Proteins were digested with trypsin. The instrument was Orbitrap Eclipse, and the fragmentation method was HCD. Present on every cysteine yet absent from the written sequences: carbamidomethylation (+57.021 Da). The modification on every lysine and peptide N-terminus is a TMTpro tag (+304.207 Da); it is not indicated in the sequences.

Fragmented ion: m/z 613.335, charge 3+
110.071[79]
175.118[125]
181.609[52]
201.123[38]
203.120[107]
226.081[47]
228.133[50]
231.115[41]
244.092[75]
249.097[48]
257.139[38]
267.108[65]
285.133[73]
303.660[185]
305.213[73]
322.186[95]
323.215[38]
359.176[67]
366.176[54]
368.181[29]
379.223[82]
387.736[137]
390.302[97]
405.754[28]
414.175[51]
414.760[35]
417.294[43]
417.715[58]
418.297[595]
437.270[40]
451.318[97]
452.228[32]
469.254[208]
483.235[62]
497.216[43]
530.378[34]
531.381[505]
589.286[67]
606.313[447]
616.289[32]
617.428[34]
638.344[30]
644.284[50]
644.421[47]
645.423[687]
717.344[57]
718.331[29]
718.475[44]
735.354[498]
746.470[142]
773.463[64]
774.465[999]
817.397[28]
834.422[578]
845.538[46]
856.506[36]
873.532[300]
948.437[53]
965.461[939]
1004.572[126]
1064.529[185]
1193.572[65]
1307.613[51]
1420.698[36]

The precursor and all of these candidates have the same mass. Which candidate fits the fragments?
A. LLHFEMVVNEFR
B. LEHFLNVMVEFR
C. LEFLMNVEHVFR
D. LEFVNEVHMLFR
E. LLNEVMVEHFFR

E = LLNEVMVEHFFR. Matches among the b and y ions: 6 for A, 4 for B, 4 for C, 4 for D and 21 for E.

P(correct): 0.99
Annotation:
- y1, 175.118
- y2, 322.186
- y3, 469.254
- y4, 606.313
- y4²⁺, 303.660
- y5, 735.354
- y5²⁺, 368.181
- y6, 834.422
- y6²⁺, 417.715
- y7, 965.461
- y7²⁺, 483.235
- y8, 1064.529
- y9, 1193.572
- y10, 1307.613
- y11, 1420.698
- b1, 418.297
- b2, 531.381
- b3, 645.423
- b4, 774.465
- b5, 873.532
- b6, 1004.572
- y3-NH3, 452.228
- y4-NH3, 589.286
- y5-H2O, 717.344
- y5-NH3, 718.331
- y5-H2O²⁺, 359.176
- y6-NH3, 817.397
- y7-NH3, 948.437
- b5-NH3, 856.506
- a1, 390.302
- a3, 617.428
- a4, 746.470
- a5, 845.538
- int(VM-CO), 203.120
- int(NE-H2O), 226.081
- int(LN), 228.133
- int(VM), 231.115
- int(NE), 244.092
- int(EH-H2O), 249.097
- int(HF-CO), 257.139
- int(EH), 267.108
- int(HF), 285.133
- int(VEH), 366.176
- int(EHF), 414.175
- int(MVEH), 497.216
- imm(H), 110.071
- whole tag, 305.213